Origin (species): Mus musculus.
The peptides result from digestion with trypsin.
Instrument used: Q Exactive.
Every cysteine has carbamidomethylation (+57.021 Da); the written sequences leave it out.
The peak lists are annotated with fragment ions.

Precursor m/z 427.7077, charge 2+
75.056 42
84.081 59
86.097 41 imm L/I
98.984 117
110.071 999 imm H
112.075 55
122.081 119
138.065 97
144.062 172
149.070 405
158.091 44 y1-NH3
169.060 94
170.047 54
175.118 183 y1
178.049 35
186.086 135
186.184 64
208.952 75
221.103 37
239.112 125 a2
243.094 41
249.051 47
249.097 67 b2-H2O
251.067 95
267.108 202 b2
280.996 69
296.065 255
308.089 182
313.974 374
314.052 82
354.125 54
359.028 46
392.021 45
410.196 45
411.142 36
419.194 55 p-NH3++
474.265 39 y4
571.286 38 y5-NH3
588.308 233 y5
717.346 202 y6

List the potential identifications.
HENGIER
Reliability: 98%

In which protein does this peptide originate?
Tumor necrosis factor receptor superfamily member 21 (Tnfrsf21, Q9EPU5), residues 99 to 105.

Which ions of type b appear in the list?
b2.

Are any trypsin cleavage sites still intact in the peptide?
Zero missed sites.

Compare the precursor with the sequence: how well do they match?
Against the calculated m/z of 427.7094, the error is -4.0 ppm.